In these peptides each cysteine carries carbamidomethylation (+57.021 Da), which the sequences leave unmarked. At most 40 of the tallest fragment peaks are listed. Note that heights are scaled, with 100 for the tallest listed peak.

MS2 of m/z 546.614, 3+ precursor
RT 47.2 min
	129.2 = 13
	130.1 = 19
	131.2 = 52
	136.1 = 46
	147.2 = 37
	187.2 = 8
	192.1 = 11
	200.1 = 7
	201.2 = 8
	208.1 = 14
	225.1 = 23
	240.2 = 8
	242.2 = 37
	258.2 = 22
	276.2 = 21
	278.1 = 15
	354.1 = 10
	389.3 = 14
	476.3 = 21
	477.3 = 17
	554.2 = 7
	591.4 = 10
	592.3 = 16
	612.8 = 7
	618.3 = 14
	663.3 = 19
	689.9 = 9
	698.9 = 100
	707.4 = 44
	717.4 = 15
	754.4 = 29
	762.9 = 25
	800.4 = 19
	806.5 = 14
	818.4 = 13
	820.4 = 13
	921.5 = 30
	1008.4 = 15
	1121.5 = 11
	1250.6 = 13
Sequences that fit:
1) NFSMGLGLVTEARDK (65%)
2) QM(ox)QRFEVLEAIEK with an M+1 precursor (5%)
The evidence is split between these peptides.
Measured neutral mass: 1636.820 Da
Marked peaks for the first candidate: [(147.2, "y1"), (618.3, "y5"), (818.4, "y7"), (762.9, "y14++"), (707.4, "b7"), (354.1, "b7++"), (820.4, "b8"), (129.2, "y1-H2O"), (130.1, "y1-NH3")]

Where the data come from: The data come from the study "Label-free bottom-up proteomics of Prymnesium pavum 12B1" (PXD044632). Sample species: Prymnesium parvum. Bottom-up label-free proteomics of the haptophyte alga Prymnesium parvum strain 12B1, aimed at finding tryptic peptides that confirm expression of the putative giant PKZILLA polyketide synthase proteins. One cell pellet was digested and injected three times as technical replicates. Sample details: strain: 12B1; material: lyophilized cell pellet; extract: tryptic peptides (urea/SDS lysate). Cleaved with trypsin. The measurements used Orbitrap Fusion as the mass spectrometer and HCD for fragmentation. The fragment scans are low resolution (about ±0.5 m/z).